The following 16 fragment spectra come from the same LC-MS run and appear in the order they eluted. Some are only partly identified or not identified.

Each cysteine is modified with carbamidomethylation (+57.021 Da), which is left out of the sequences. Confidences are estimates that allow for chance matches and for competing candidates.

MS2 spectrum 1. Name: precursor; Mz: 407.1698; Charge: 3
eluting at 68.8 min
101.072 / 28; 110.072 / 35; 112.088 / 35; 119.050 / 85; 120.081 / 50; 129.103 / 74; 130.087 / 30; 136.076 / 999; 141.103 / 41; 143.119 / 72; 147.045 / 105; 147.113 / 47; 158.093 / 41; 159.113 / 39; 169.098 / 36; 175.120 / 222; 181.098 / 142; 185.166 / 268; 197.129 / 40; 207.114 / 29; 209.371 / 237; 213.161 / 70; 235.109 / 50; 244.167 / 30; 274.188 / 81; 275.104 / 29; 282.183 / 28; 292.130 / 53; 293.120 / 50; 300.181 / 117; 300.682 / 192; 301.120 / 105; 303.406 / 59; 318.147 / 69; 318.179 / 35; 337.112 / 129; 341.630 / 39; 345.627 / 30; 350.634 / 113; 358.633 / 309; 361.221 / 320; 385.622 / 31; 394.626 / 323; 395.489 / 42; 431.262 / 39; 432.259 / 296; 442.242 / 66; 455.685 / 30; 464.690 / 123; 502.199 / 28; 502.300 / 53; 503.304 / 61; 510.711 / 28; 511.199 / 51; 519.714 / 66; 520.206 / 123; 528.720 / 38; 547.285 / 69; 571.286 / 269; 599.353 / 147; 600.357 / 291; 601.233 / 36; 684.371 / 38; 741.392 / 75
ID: YQLDDDASVR and a calcium ion in place of two protons (+37.947 Da), position not fixed by the fragments
Confidence: strong
Explained peaks: imm. Q 101.072 | imm. R-NH3 112.088 | imm. Y 136.076 | y1-NH3 158.093 | y1 175.120 | y2 274.188 | b2-NH3 275.104 | b2 292.130 | y6-H2O++ 341.630 | y6++ 350.634 | y3 361.221 | y4 432.259 | y8-H2O++ 455.685 | y8++ 464.690 | y9-H2O++ 519.714 | y9-NH3++ 520.206 | y9++ 528.720 | y5 547.285

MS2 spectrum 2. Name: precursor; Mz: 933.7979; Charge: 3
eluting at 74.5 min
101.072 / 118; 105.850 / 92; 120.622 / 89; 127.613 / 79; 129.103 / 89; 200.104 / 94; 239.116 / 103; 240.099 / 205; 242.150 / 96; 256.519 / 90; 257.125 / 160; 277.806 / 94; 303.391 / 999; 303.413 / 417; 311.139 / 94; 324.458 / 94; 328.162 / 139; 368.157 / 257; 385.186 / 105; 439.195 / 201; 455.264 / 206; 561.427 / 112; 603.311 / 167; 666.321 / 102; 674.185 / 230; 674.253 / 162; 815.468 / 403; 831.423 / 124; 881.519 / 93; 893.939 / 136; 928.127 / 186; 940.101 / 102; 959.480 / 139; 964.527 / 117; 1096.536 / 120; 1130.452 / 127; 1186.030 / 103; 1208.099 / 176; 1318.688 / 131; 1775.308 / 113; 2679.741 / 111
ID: QQQAQVQQQQHEQLHQIDEEVAR isolated at M+1
Confidence: moderate
Explained peaks: a1 101.072 | b2-H2O 239.116 | b2-NH3 240.099 | b2 257.125 | internal QQA 328.162 | b3-NH3 368.157 | b3 385.186 | b4-NH3 439.195 | y5 603.311 | b6-NH3 666.321 | y7 831.423 | y8 959.480 | y9 1096.536

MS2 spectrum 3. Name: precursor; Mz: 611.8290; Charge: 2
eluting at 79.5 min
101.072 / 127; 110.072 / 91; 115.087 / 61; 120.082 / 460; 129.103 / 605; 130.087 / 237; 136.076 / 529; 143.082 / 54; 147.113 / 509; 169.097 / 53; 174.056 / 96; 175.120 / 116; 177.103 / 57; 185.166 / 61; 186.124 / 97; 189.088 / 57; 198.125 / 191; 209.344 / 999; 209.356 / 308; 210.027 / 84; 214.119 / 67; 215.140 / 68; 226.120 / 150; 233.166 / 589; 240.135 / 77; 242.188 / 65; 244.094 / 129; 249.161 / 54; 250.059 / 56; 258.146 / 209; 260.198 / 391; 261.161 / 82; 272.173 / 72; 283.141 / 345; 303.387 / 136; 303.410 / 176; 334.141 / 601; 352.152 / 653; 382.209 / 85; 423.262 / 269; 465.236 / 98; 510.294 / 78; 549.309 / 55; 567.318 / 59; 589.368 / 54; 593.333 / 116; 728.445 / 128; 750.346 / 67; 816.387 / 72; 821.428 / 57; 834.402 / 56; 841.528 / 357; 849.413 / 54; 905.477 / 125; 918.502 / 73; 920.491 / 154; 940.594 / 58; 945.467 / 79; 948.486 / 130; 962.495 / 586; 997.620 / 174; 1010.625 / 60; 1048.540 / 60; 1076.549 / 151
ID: FIGPSPEVVQK and a sodium ion in place of a proton (+21.982 Da), position not fixed by the fragments
Confidence: strong
Explained peaks: imm. Q 101.072 | imm. F 120.082 | y1-H2O 129.103 | y1-NH3 130.087 | y1 147.113 | a2 233.166 | y2-NH3 258.146 | b2 261.161 | b7 750.346 | b8 849.413 | y8 905.477 | a9 920.491 | y9-NH3 945.467 | b9 948.486 | y9 962.495 | b10 1076.549

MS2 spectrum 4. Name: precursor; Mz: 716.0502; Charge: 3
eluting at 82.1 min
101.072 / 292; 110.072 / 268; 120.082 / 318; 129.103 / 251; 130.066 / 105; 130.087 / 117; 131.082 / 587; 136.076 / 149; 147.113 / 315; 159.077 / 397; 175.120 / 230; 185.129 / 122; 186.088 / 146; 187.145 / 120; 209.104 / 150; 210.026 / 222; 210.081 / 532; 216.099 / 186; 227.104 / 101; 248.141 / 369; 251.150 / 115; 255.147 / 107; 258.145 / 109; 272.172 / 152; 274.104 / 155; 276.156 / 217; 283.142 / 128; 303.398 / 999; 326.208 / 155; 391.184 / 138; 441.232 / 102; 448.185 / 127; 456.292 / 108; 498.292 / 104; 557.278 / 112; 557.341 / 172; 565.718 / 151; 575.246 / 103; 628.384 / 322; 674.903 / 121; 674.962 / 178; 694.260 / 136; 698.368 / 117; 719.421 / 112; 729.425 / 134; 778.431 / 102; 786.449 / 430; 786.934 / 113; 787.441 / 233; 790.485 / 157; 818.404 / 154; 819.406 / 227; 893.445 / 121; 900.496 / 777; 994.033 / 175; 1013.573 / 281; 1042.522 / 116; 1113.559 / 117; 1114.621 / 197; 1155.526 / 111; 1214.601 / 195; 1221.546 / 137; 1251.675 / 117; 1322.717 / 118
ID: SADGQILHAHTINGTATAIPR isolated at M+2
Confidence: very strong
Explained peaks: imm. Q 101.072 | imm. H 110.072 | a2 131.082 | b2 159.077 | y1 175.120 | y2-NH3 255.147 | y2 272.172 | b3 274.104 | y4 456.292 | y10-H2O++ 498.292 | b11-H2O++ 557.278 | y5 557.341 | y6 628.384 | y7 729.425 | y15-NH3++ 778.431 | y8 786.449 | y15++ 786.934 | y15++ isotope 787.441 | b9 893.445 | y9 900.496 | y10 1013.573 | b11-H2O 1113.559 | y11 1114.621 | y12 1251.675 | y13 1322.717

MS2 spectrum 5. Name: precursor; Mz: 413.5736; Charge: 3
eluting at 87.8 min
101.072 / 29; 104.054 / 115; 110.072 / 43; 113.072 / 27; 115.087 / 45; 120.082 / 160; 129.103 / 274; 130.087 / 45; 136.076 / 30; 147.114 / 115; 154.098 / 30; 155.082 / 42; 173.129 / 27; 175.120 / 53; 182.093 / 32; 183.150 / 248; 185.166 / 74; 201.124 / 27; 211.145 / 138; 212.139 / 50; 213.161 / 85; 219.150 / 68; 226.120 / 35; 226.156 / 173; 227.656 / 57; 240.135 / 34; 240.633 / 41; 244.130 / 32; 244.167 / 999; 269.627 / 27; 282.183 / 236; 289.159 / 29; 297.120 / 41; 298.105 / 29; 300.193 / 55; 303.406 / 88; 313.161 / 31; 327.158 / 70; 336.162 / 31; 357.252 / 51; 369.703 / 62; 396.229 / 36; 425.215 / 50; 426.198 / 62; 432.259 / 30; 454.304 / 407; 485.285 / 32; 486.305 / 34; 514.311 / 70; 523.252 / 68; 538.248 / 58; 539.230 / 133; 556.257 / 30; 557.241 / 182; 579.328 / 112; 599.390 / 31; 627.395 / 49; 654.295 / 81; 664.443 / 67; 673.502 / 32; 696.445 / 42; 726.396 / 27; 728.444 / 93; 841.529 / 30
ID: QADKMPIPLPK isolated at M+1
Confidence: very strong
Explained peaks: a1 101.072 | imm. M 104.054 | y1-H2O 129.103 | y1-NH3 130.087 | y1 147.114 | b2-H2O 182.093 | internal PI-CO 183.150 | internal PI 211.145 | y2-H2O 226.156 | y4++ 227.656 | internal DK 244.130 | y2 244.167 | b3-H2O 297.120 | b3-NH3 298.105 | b6-H2O++ 327.158 | b6++ 336.162 | y3 357.252 | b4-H2O 425.215 | b4-NH3 426.198 | y4 454.304 | b5-H2O 556.257 | b5-NH3 557.241 | b6-NH3 654.295 | y6 664.443

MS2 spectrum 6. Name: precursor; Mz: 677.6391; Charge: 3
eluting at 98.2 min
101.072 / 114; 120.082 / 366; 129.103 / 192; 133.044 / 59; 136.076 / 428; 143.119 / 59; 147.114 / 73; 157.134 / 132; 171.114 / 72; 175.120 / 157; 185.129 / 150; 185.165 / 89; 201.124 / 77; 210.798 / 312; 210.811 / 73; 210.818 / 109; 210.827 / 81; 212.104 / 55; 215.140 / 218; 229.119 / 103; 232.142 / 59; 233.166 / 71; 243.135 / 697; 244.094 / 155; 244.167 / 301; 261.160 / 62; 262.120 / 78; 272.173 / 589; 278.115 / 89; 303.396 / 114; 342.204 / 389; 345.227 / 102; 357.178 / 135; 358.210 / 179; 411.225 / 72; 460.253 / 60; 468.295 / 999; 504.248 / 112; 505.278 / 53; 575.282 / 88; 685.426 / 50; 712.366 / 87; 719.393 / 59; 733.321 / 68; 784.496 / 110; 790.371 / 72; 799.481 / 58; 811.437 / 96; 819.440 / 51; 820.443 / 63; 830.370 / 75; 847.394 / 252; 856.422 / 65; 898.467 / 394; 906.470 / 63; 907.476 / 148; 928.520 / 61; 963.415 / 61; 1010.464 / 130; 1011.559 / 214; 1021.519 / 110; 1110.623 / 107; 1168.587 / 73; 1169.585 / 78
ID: IDQFIDQCYGNTDDLGR isolated at M+1
Confidence: very strong
Explained peaks: imm. Q 101.072 | imm. F 120.082 | imm. C(cam) 133.044 | imm. Y 136.076 | y1 175.120 | a2 201.124 | b2 229.119 | y2 232.142 | y3 345.227 | b3 357.178 | y4 460.253 | b4 504.248 | y5 575.282 | y7 790.371 | y8-NH3 830.370 | y8 847.394 | y9 1010.464

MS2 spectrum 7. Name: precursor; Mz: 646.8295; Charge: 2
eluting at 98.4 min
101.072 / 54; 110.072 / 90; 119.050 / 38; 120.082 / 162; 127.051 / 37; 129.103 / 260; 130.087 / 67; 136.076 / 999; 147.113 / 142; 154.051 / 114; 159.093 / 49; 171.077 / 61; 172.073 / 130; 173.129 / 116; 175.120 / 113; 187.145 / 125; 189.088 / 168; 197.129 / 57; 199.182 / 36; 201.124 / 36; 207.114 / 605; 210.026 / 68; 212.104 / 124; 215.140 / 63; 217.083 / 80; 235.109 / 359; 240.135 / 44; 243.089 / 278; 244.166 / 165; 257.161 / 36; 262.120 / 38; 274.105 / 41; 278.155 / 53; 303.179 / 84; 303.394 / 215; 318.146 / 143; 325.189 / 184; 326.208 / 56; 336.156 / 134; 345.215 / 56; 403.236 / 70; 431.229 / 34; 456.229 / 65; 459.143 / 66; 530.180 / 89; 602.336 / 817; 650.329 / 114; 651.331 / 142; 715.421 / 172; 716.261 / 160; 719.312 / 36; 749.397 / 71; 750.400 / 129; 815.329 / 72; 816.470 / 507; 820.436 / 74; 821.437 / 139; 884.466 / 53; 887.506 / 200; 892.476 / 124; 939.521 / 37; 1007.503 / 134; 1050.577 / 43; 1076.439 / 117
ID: GNLDAAVAEFQR isolated at M+2
Confidence: moderate
Explained peaks: imm. Q 101.072 | imm. F 120.082 | b2 172.073 | y1 175.120 | a3 257.161 | y2 303.179 | y5 650.329 | y5 isotope 651.331 | y6 749.397 | y6 isotope 750.400 | y7 820.436 | y7 isotope 821.437

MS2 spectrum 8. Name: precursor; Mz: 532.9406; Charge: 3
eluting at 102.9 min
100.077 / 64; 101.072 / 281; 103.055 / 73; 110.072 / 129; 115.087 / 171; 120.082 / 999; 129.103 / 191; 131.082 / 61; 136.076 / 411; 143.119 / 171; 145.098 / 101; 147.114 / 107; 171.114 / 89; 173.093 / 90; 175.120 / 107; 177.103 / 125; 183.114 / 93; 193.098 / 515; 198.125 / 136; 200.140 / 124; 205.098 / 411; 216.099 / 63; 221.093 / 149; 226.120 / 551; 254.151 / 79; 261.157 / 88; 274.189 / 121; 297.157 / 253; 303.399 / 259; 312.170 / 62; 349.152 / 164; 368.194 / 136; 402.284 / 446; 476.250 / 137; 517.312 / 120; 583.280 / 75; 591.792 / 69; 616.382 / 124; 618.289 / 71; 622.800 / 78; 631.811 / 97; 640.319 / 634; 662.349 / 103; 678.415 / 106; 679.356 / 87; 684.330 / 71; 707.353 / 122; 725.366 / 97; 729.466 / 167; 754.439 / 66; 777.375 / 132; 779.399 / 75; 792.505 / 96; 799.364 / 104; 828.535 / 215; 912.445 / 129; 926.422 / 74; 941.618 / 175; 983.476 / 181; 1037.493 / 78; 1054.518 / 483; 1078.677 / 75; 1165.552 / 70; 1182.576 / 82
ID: FGIPQAAIDSVNTNK and a sodium ion in place of a proton (+21.982 Da), position not fixed by the fragments
Confidence: strong
Explained peaks: imm. Q 101.072 | imm. F 120.082 | y1-H2O 129.103 | y2++ 131.082 | y1 147.114 | y3-NH3++ 173.093 | a2 177.103 | b2 205.098 | y2 261.157 | internal PQA 297.157 | internal PQAA 368.194 | y4 476.250 | y11-NH3++ 583.280 | y11++ 591.792 | internal PQAAID(na) 618.289 | y12-NH3++ 631.811 | y12++ 640.319 | y6 662.349 | y14++ 725.366 | y7 799.364 | y8 912.445 | y9 983.476 | y10-NH3 1037.493 | y10 1054.518 | y11-NH3 1165.552 | y11 1182.576

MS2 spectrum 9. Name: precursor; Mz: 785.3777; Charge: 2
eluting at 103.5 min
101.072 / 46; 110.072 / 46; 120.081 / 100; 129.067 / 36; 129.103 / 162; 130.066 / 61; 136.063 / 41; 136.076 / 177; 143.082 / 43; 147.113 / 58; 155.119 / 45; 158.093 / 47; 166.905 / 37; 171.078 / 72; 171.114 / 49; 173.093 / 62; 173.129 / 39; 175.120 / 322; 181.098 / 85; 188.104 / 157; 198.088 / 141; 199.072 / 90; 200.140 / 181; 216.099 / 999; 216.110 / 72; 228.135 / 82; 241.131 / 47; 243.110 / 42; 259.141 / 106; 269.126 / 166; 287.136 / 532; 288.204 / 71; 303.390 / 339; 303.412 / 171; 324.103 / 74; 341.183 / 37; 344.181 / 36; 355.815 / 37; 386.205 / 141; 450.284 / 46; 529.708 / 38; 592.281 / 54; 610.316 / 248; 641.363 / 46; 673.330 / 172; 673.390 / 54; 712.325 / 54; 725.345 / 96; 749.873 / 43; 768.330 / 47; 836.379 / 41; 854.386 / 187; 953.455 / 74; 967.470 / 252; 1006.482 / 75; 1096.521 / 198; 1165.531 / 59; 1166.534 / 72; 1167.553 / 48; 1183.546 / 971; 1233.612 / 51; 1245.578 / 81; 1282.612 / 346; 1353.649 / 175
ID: NTAVSELEDCFKR isolated at M+1
Confidence: very strong
Explained peaks: imm. F 120.081 | y1-NH3 158.093 | internal AV 171.114 | internal TA 173.093 | y1 175.120 | a2 188.104 | b2-H2O 198.088 | b2-NH3 199.072 | b2 216.099 | a3 259.141 | b3-H2O 269.126 | b3 287.136 | b4 386.205 | y3 450.284 | y9++ 592.281 | y4 610.316 | y5 725.345 | y6-H2O 836.379 | y6 854.386 | y7 967.470 | y8 1096.521 | y9-H2O 1165.531 | y9-H2O isotope 1166.534 | y9 1183.546 | y10 1282.612 | y11 1353.649

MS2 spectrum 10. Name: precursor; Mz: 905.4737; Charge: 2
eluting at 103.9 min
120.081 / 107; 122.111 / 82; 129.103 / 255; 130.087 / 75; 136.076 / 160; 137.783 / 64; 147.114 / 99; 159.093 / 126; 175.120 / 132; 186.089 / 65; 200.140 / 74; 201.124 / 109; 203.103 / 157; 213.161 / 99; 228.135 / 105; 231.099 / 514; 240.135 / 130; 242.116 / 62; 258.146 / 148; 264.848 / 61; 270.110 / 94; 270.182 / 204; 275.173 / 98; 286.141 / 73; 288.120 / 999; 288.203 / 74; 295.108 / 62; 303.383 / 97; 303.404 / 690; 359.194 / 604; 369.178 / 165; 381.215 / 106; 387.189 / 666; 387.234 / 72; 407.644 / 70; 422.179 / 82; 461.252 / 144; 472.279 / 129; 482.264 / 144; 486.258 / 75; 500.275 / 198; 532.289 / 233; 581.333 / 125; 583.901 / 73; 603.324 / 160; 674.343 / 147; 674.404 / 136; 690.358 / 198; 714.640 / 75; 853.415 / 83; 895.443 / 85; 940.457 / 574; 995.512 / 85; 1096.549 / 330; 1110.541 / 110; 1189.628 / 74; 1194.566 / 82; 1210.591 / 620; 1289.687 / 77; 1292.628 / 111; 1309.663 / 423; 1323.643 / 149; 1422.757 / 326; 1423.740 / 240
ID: TEGVIVNGVSYSAAWQK isolated at M+1
Confidence: very strong
Explained peaks: y1-H2O 129.103 | y1-NH3 130.087 | imm. Y 136.076 | y1 147.114 | imm. W 159.093 | a2 203.103 | internal VI 213.161 | b2 231.099 | y2-NH3 258.146 | b3-H2O 270.110 | internal GVI 270.182 | y2 275.173 | internal EGV 286.141 | b3 288.120 | a4 359.194 | b4-H2O 369.178 | b4 387.189 | y3 461.252 | a5 472.279 | b5-H2O 482.264 | b5 500.275 | y4 532.289 | b6-H2O 581.333 | y5 603.324 | y6 690.358 | y7 853.415 | y8 940.457 | y10 1096.549 | y11 1210.591 | y12-NH3 1292.628 | y12 1309.663 | y13 1422.757

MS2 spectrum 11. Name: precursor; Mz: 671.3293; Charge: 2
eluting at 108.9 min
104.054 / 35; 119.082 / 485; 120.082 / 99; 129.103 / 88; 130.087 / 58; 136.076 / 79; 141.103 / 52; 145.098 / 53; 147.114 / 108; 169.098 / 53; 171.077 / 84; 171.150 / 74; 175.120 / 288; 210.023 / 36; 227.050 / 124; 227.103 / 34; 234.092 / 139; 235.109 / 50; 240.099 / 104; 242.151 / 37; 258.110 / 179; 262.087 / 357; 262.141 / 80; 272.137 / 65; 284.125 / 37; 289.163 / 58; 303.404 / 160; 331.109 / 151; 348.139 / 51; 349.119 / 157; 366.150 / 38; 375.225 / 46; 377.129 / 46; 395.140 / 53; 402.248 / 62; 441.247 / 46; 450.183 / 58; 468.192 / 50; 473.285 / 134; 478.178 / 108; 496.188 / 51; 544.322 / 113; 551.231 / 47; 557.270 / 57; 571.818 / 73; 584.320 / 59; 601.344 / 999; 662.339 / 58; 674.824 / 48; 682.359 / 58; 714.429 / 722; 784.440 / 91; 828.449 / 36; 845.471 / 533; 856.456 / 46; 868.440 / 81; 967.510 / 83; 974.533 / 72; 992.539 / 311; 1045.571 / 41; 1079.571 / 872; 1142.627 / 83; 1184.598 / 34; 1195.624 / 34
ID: TCSFMLGAALNR isolated at M+1
Confidence: very strong
Explained peaks: imm. M 104.054 | imm. F 120.082 | y1 175.120 | a2 234.092 | internal SF 235.109 | internal LGA 242.151 | b2 262.087 | y2-NH3 272.137 | y2 289.163 | b3-H2O 331.109 | internal SFM-H2O 348.139 | b3 349.119 | internal SFM 366.150 | internal CSF-H2O 377.129 | internal CSF 395.140 | y3 402.248 | a4 468.192 | y4 473.285 | b4-H2O 478.178 | b4 496.188 | y5 544.322 | y6-NH3 584.320 | y6 601.344 | y7 714.429 | y8-NH3 828.449 | y8 845.471 | y9 992.539 | y10 1079.571

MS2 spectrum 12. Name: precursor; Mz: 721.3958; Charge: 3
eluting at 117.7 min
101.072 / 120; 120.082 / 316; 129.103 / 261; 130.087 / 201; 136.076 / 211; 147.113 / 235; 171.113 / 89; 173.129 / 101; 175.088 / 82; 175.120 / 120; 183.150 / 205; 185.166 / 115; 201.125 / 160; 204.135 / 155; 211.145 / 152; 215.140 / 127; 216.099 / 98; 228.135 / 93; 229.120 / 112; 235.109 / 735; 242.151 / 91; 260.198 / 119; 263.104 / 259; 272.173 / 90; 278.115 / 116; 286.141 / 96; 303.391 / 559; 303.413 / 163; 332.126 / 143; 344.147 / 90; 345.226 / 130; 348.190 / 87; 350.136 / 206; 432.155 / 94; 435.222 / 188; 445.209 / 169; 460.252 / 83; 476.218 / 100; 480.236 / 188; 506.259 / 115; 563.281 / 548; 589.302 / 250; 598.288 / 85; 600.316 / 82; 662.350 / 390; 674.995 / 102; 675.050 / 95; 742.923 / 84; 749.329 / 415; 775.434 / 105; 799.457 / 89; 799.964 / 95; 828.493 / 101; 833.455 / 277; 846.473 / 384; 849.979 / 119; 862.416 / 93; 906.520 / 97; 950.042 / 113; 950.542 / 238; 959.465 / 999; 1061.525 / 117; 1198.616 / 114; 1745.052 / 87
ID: DFSLTLRPGQTVALVGASGSGK isolated at M+1
Confidence: very strong
Explained peaks: imm. Q 101.072 | imm. F 120.082 | y1-H2O 129.103 | y1-NH3 130.087 | y1 147.113 | internal VA 171.113 | internal SL-CO 173.129 | internal SL 201.125 | y2 204.135 | internal LT 215.140 | internal GAS 216.099 | internal VGA 228.135 | a2 235.109 | b2 263.104 | b3-H2O 332.126 | y4 348.190 | b3 350.136 | y5 435.222 | b4-H2O 445.209 | y6 506.259 | y7 563.281 | y8 662.350 | y16++ 742.923 | y9 775.434 | y17++ 799.457 | y17++ isotope 799.964 | b7 833.455 | y10 846.473 | y18++ 849.979 | y19++ 906.520 | y20++ 950.042 | y20++ isotope 950.542

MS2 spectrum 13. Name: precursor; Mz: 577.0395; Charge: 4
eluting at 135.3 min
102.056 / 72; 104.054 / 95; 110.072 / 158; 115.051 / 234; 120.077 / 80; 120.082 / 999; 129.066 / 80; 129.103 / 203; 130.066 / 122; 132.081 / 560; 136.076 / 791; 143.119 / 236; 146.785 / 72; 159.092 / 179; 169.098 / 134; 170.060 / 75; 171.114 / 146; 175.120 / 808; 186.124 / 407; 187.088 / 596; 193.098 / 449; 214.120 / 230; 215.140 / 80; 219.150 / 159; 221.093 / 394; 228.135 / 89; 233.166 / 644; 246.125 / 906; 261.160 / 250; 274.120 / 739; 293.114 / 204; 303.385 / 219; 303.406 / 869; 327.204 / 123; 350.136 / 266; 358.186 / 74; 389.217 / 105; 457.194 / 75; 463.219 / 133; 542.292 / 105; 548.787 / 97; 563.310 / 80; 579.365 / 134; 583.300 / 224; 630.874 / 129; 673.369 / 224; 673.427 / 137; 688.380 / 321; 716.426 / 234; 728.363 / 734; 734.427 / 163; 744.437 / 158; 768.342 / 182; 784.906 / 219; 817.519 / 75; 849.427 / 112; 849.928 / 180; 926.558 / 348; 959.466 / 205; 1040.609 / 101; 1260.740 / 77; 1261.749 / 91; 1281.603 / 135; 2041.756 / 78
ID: SWLGYELPFDRHDWIVDR isolated at M+1
Confidence: strong
Explained peaks: imm. E 102.056 | imm. H 110.072 | imm. F 120.082 | imm. Y 136.076 | imm. W 159.092 | y1 175.120 | a2 246.125 | b2 274.120 | internal GYE 350.136 | y3 389.217 | internal LGYE 463.219 | y8++ 548.787 | y5 688.380 | y11++ 728.363 | internal PFDRHD 768.342 | y12++ 784.906 | y15++ 959.466

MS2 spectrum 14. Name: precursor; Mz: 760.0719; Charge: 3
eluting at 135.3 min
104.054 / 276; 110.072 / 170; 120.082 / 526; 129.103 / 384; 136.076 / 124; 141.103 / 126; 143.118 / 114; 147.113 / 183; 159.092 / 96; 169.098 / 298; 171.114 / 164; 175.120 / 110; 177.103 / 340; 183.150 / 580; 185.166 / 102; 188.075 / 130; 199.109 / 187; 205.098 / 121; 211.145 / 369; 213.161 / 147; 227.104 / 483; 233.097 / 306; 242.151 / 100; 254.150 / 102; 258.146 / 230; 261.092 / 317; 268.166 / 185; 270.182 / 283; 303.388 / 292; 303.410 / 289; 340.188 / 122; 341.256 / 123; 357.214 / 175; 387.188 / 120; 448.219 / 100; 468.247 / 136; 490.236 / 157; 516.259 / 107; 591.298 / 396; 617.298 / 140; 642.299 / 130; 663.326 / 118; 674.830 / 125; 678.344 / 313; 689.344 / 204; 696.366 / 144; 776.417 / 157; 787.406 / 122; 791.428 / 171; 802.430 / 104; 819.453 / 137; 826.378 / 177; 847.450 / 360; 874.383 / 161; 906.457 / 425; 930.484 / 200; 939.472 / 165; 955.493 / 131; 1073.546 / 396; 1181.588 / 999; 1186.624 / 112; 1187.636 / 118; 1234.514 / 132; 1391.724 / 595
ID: MESGLVIGVPIPEEFAADKFK isolated at M+1
Confidence: strong
Explained peaks: imm. M 104.054 | imm. F 120.082 | y1-H2O 129.103 | y1 147.113 | a2 233.097 | internal GVP 254.150 | internal SGL 258.146 | b2 261.092 | internal GLV 270.182 | internal IPE 340.188 | internal SGLV 357.214 | internal ESGL 387.188 | y10++ 591.298 | b6 617.298 | y12++ 696.366 | b8 787.406 | y8 955.493 | y10 1181.588 | y12 1391.724

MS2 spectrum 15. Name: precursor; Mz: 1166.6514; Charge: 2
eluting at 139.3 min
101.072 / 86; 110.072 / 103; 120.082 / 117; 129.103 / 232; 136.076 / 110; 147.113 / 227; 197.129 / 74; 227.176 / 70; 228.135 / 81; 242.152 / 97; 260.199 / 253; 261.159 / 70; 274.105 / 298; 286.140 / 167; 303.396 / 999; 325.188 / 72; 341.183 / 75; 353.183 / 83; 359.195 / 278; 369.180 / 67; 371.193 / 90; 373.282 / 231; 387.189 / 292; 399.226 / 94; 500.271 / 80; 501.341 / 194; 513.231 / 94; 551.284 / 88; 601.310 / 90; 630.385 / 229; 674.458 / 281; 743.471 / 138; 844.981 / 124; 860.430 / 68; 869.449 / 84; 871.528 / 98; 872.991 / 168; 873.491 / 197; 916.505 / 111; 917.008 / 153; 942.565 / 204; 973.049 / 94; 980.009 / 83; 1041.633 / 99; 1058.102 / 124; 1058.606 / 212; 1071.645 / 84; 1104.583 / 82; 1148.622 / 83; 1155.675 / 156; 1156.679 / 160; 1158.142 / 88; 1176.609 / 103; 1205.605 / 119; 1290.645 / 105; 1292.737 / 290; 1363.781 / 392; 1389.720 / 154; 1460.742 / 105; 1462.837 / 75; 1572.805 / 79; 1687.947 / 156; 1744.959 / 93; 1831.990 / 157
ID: TDGLLSGPQVAHNVAQLEQLLK isolated at M+1
Confidence: very strong
Explained peaks: imm. Q 101.072 | imm. H 110.072 | y1-H2O 129.103 | y1 147.113 | internal LL 227.176 | internal QV 228.135 | internal QL 242.152 | y2 260.199 | b3 274.105 | internal DGL 286.140 | internal PQV 325.188 | internal QLE-H2O 353.183 | a4 359.195 | b4-H2O 369.180 | internal QLE 371.193 | y3 373.282 | b4 387.189 | internal DGLL 399.226 | b5 500.271 | y4 501.341 | y5 630.385 | y6 743.471 | b9 869.449 | y7 871.528 | y16++ 872.991 | y16++ isotope 873.491 | y17++ 916.505 | y17++ isotope 917.008 | y8 942.565 | y18++ 973.049 | b19++ 980.009 | y9 1041.633 | y20++ 1058.102 | y20++ isotope 1058.606 | y10 1155.675 | y10 isotope 1156.679 | b12 1176.609 | b13 1290.645 | y11 1292.737 | y12 1363.781 | b14 1389.720 | b15 1460.742 | y13 1462.837 | y15 1687.947 | y16 1744.959 | y17 1831.990

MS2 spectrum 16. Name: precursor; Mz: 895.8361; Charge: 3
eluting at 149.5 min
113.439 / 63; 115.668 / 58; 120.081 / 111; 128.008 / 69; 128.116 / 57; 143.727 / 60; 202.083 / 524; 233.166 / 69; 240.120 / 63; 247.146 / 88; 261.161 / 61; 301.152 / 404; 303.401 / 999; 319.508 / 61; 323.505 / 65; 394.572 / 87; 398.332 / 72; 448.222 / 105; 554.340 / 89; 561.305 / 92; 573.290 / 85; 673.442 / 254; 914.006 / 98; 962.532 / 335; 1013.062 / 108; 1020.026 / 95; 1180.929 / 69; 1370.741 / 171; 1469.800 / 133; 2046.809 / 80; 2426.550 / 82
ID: SNVFIVTPPFIVGYLIYDLTERK isolated at M+1
Confidence: strong
Explained peaks: imm. F 120.081 | b2 202.083 | internal FI-CO 233.166 | internal VF 247.146 | internal FI 261.161 | b3 301.152 | b4 448.222 | internal PPFIV 554.340 | b5 561.305 | y15++ 914.006 | y16++ 962.532 | y17++ 1013.062 | y11 1370.741 | y12 1469.800

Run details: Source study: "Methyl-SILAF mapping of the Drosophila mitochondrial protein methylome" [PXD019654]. Taxon: Drosophila melanogaster. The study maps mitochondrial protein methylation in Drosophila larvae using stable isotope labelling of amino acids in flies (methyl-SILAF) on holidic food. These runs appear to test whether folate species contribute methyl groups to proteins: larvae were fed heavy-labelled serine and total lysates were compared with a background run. Enzyme: trypsin. Fragmentation used: HCD.